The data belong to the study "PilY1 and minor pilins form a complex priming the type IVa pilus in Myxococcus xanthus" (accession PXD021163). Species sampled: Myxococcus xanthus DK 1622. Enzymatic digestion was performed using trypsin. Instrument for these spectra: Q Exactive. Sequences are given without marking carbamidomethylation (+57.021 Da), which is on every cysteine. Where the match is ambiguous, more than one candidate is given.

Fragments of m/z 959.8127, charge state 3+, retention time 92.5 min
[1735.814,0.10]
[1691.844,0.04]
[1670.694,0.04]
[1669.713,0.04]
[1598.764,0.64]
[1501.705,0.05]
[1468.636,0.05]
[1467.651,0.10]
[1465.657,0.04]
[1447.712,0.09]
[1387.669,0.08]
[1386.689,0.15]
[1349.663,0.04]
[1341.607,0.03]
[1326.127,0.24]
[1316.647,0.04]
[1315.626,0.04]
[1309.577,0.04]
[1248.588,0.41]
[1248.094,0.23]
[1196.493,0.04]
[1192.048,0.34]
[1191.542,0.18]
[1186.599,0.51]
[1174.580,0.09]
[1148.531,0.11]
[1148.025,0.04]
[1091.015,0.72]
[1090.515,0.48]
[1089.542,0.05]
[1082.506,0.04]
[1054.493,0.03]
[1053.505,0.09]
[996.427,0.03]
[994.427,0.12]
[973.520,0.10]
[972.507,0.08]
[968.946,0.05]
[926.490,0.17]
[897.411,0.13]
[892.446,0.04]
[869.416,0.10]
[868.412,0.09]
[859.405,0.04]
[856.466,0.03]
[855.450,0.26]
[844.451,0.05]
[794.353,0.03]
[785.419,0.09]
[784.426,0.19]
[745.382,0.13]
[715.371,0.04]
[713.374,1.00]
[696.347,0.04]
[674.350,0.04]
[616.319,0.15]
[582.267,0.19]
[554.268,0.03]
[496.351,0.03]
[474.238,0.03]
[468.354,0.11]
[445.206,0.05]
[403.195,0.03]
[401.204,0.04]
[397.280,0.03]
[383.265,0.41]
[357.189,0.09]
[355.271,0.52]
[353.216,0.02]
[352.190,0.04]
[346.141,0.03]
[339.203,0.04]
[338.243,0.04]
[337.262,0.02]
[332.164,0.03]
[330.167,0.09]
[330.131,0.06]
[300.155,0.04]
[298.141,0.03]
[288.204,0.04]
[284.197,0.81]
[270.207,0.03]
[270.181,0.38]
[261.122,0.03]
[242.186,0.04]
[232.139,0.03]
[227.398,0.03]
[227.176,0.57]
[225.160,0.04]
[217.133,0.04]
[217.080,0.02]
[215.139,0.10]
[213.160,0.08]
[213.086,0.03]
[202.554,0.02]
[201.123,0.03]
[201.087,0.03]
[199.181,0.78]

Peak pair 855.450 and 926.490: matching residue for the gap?
Spacing 71.040 -> alanine (A), residue mass 71.037.

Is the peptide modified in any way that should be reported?
No, none to report.

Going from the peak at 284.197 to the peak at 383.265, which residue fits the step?
The distance between the peaks is 99.068, which fits the residue mass of valine (V), 99.068.

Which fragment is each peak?
232.14 -> y2; 616.32 -> y5; 713.37 -> y6; 357.19 -> y6(2+); 855.45 -> y8; 926.49 -> y9; 1089.54 -> y10; 1186.60 -> y11; 1315.63 -> y12; 1386.69 -> y13; 1501.71 -> y14; 1598.76 -> y15; 1735.81 -> y16; 868.41 -> y16(2+); 1090.52 -> y20(2+); 1148.03 -> y21(2+); 1191.54 -> y22(2+); 1248.09 -> y23(2+); 1326.13 -> y25(2+); 227.18 -> b2; 284.20 -> b3; 383.27 -> b4; 496.35 -> b5; 1691.84 -> b16; 300.16 -> y5-17(2+); 696.35 -> y6-17; 859.41 -> y16-18(2+); 199.18 -> a2; 355.27 -> a4; 468.35 -> a5; 201.09 -> AE internal; 201.12 -> LS internal; 213.09 -> DP internal; 213.16 -> VL internal; 261.12 -> PY internal; 270.18 -> LGV internal; 298.14 -> AEP internal; 403.20 -> PYAA internal; 445.21 -> PFAE internal; 474.24 -> PYAAA internal; 582.27 -> PFAEH internal; 1091.02 -> y20(2+) iso1; 1192.05 -> y22(2+) iso1; 1248.59 -> y23(2+) iso1

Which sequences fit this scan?
LLGVLSDPFAEHPDAEPYAAAPPTWGR [very high]